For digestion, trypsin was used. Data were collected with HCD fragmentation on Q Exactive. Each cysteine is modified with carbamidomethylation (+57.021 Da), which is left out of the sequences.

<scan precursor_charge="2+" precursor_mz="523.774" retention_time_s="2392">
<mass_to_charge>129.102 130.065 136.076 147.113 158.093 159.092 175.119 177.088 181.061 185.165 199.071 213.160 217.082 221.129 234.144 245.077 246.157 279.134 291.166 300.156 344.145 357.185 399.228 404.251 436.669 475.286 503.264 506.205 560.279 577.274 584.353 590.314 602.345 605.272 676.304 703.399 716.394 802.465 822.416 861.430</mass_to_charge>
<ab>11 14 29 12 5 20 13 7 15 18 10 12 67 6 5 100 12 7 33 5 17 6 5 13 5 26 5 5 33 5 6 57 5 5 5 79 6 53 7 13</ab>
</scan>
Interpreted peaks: 147.113 [y1], 234.144 [y2], 291.166 [y3], 404.251 [y4], 475.286 [y5], 590.314 [y6], 703.399 [y7], 802.465 [y8], 245.077 [b2], 344.145 [b3], 129.102 [y1-H2O], 217.082 [a2], 185.165 [internal-VI-CO], 213.160 [internal-VI], 300.156 [internal-IDA]
Potential peptides:
- DEVIDAIGSK (confidence 99%)
Monoisotopic mass: 1045.5292 Da
Explained intensity: 67%
Bonds covered: 8 of 9
Neutral mass: 1045.533 Da